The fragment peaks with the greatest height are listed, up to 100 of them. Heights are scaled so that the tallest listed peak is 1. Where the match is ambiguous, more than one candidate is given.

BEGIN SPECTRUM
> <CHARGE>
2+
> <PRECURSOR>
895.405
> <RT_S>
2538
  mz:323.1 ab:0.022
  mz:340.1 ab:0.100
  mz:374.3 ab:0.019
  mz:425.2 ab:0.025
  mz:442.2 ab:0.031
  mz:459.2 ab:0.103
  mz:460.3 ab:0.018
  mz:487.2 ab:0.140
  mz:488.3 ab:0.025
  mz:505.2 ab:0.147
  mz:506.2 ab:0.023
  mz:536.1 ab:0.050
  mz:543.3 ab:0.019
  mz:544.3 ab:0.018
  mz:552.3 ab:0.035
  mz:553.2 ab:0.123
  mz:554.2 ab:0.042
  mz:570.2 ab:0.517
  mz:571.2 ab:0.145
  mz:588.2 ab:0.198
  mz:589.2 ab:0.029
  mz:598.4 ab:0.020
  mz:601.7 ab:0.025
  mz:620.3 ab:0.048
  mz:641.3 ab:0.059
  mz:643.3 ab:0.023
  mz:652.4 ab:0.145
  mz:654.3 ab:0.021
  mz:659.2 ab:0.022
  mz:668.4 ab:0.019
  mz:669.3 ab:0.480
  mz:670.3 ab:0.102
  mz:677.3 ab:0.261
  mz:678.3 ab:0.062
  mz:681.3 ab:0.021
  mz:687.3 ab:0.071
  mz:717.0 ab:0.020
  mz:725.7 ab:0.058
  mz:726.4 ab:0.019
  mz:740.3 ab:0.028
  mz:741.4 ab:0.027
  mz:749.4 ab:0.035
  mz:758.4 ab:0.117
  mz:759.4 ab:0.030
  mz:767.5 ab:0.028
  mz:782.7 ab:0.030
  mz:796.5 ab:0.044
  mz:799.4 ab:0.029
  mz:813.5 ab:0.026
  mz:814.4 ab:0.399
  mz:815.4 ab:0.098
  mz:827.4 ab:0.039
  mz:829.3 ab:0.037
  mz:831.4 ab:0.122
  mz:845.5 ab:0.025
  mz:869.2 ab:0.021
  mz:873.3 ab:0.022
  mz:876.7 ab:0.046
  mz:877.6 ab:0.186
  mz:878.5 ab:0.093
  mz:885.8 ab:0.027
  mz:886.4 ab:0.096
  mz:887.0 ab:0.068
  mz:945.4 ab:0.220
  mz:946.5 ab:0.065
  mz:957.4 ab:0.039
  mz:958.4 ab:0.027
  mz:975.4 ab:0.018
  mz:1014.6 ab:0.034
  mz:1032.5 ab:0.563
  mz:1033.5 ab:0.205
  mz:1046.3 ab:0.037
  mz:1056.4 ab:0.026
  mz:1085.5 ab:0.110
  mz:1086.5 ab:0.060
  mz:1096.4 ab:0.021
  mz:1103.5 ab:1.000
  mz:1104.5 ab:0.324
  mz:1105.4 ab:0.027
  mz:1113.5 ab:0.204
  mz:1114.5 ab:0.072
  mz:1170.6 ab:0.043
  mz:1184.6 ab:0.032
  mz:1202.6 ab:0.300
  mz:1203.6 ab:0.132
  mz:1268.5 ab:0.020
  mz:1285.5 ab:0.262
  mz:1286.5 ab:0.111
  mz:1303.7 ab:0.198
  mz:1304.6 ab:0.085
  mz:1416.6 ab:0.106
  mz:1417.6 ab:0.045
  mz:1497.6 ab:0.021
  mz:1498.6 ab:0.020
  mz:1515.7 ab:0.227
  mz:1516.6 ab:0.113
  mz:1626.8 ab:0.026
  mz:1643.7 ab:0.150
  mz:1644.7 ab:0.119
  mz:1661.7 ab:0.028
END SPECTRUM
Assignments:
374.3,y3+
505.2,y4+
620.3,y5+
677.3,y6+
814.4,y7+
945.4,y8+
1032.5,y9+
1103.5,y10+
552.3,y10++
1202.6,y11+
1303.7,y12+
652.4,y12++
340.1,b3+
487.2,b4+
588.2,b5+
687.3,b6+
758.4,b7+
845.5,b8+
1113.5,b10+
1170.6,b11+
1285.5,b12+
1416.6,b13+
1515.7,b14+
1643.7,b15+
1184.6,y11-H2O+
1661.7,y15-NH3+
323.1,b3-NH3+
570.2,b5-H2O+
669.3,b6-H2O+
740.3,b7-H2O+
827.4,b8-H2O+
1096.4,b10-NH3+
1268.5,b12-NH3+
1497.6,b14-H2O+
1626.8,b15-NH3+
459.2,a4+
1085.5,y10-H2O+ or a10+
886.4,precursor-H2O++
506.2,y4+ iso1
589.2,b5+ iso1
678.3,y6+ iso1
759.4,b7+ iso1
815.4,y7+ iso1
946.5,y8+ iso1
1033.5,y9+ iso1
1104.5,y10+ iso1
1114.5,b10+ iso1
1203.6,y11+ iso1
1286.5,b12+ iso1
1304.6,y12+ iso1
1417.6,b13+ iso1
1516.6,b14+ iso1
1644.7,b15+ iso1
Possible peptides:
1. [-17.0265]-QNNFTVASMHGDMVQK | 99%
Chemical formula: C75H116N22O25S2 | Calculated mass: 1788.7923 Da | Explained intensity: 80% | Backbone bonds with an ion: 13 of 15 | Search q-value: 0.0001 | Taxon: Chlamydomonas reinhardtii | Residues the ladder does not order: Q1-N3

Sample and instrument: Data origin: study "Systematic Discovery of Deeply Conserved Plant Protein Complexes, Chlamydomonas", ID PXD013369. The sample derives from Chlamydomonas reinhardtii. Sample details: run type: fraction series; material: whole cells; fraction: 50. The digesting enzyme was trypsin. Fragmentation | CID. MS2 resolution: low (0.5 m/z tolerance).